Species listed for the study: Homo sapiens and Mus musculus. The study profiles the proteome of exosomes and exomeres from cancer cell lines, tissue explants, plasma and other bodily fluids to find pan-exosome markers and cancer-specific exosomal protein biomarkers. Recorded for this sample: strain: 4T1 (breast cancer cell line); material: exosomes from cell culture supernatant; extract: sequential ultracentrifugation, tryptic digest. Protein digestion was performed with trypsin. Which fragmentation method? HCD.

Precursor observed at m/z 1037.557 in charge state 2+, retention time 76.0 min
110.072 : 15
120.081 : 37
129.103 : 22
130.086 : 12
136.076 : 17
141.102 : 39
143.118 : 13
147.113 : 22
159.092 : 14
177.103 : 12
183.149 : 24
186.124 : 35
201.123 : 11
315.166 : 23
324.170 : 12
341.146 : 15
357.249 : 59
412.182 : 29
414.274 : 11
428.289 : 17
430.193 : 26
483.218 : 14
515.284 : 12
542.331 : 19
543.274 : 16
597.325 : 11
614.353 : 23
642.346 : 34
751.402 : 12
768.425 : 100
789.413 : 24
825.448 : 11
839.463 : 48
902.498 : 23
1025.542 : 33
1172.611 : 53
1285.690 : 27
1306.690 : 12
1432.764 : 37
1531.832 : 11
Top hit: [+57.0215]-KEDLVFIFWAPENAPLK
Conf.: 0.75
Alternatives: K[+57.0215]EDLVFIFWAPENAPLK [0.15]
From protein: Cofilin-1 (Cfl1, P18760); Protein's organism: Mus musculus; Observed mass: 2073.099 Da
Assigned peaks (best match):
- 147.113: y1
- 357.249: y3
- 428.289: y4
- 542.331: y5
- 768.425: y7
- 839.463: y8
- 1025.542: y9
- 1172.611: y10
- 1285.690: y11
- 1432.764: y12
- 1531.832: y13
- 186.124: b1
- 315.166: b2
- 430.193: b3
- 543.274: b4
- 642.346: b5
- 789.413: b6
- 902.498: b7
- 1306.690: b10
- 129.103: y1-H2O
- 130.086: y1-NH3
- 751.402: y7-NH3
- 412.182: b3-H2O
- 515.284: a4
- 614.353: a5
- 341.146: int(PEN)
- 120.081: imm. F
- 159.092: imm. W